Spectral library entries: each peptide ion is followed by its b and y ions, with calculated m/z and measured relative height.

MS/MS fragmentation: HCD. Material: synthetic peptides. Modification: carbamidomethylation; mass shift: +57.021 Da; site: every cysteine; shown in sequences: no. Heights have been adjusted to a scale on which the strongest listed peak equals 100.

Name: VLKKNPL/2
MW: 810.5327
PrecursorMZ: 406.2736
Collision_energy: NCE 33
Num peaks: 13
132.102 2 y1
213.160 16 b2
229.155 73 y2
292.200 2 b5++
300.197 9 y5++
340.726 4 b6++
343.198 32 y3
356.739 46 y6++
469.350 4 b4
471.293 33 y4
583.393 22 b5
599.388 100 y5
712.472 33 y6

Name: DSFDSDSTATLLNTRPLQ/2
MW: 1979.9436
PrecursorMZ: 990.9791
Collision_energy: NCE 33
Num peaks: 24
147.076 20 y1
203.066 30 b2
260.160 6 y2
350.135 26 b3
357.213 37 y3
465.162 35 b4
513.314 28 y4
552.194 16 b5
614.362 37 y5
667.221 11 b6
728.405 100 y6
754.253 6 b7
841.489 92 y7
855.300 4 b8
926.337 2 b9
954.573 51 y8
1027.385 2 b10
1055.621 74 y9
1126.658 53 y10
1227.706 28 y11
1314.738 22 y12
1429.765 10 y13
1516.797 6 y14
1624.745 3 b15

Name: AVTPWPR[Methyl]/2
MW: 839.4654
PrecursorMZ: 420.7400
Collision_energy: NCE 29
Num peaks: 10
171.113 49 b2
189.135 12 y1
272.160 10 b3
285.163 68 y4++
286.187 32 y2
335.687 20 y5++
472.267 28 y3
569.319 100 y4
652.345 2 b6
670.367 48 y5

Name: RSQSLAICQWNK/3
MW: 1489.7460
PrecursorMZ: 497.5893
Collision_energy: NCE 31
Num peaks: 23
147.113 11 y1
230.119 4 b4++
261.156 14 y2
286.661 7 b5++
322.180 6 b6++
368.166 10 y5++
372.199 8 b3
424.708 6 y6++
447.235 20 y3
459.231 66 b4
460.226 12 y7++
572.315 55 b5
575.294 59 y4
615.806 2 b10++
624.314 14 y10++
643.352 100 b6
672.828 2 b11++
735.324 61 y5
756.436 19 b7
848.408 23 y6
916.467 2 b8
919.445 20 y7
1044.526 3 b9

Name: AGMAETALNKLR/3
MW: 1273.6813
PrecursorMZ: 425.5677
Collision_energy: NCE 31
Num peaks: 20
129.066 22 b2
175.119 27 y1
260.106 25 b3
265.674 4 y4++
288.203 16 y2
322.216 10 y5++
331.143 3 b4
357.735 17 y6++
408.259 55 y7++
416.298 21 y3
472.780 37 y8++
508.298 100 y9++
530.341 66 y4
573.819 17 y10++
602.329 33 y11++
643.425 61 y5
714.462 62 y6
815.510 86 y7
944.552 31 y8
1015.589 25 y9

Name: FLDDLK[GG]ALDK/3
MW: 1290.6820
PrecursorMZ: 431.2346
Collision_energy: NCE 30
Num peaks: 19
147.113 37 y1
261.160 27 b2
262.140 57 y2
344.703 3 y5++
375.224 29 y3
376.187 9 b3
401.245 12 y6++
446.261 100 y4
458.759 3 y7++
491.214 24 b4
515.782 16 b8++
516.272 12 y8++
572.814 5 y9++
604.298 6 b5
688.399 32 y5
801.483 9 y6
916.510 10 y7
1030.557 1 b8
1031.537 9 y8

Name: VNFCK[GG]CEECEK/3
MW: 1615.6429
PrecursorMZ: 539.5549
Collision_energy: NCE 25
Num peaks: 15
147.113 9 y1
214.119 25 b2
276.155 5 y2
361.187 5 b3
427.655 5 y6++
436.186 13 y3
548.724 16 y7++
565.229 15 y4
628.739 26 y8++
694.271 11 y5
702.273 100 y9++
759.294 76 y10++
854.302 20 y6
1096.440 7 y7
1256.470 4 y8

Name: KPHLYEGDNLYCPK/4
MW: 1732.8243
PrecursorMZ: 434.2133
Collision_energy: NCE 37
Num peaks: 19
147.113 23 y1
226.155 40 b2
244.166 100 y2
284.133 2 y4++
320.184 3 b5++
363.214 11 b3
384.706 6 b6++
404.196 46 y3
413.216 5 b7++
470.730 7 b8++
476.298 15 b4
527.751 2 b9++
567.260 41 y4
639.361 8 b5
680.344 2 y5
768.404 5 b6
825.425 3 b7
940.452 9 b8
1054.495 2 b9

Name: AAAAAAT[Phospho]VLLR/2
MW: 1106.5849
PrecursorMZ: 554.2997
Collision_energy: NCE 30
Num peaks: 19
143.081 69 b2
175.119 21 y1
214.119 100 b3
285.156 53 b4
288.203 29 y2
356.193 23 b5
376.707 4 y6++
401.287 43 y3
412.225 18 y7++
427.230 5 b6
447.744 14 y8++
483.263 10 y9++
500.355 20 y4
681.370 10 y5
707.312 2 b8
752.407 25 y6
823.444 62 y7
894.481 37 y8
965.518 26 y9

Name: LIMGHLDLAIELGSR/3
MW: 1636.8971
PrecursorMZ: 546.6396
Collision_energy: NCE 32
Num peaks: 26
175.119 24 y1
227.175 26 b2
262.151 8 y2
319.172 61 y3
337.695 4 y6++
390.707 3 b7++
415.237 4 b4
432.257 73 y4
482.768 4 b9++
552.296 8 b5
561.299 100 y5
612.341 21 y11++
640.852 6 y12++
665.380 6 b6
674.383 46 y6
706.372 42 y13++
745.420 25 y7
762.914 12 y14++
780.407 24 b7
858.504 18 y8
893.491 30 b8
964.528 60 b9
973.531 25 y9
1077.613 5 b10
1086.615 14 y10
1206.655 6 b11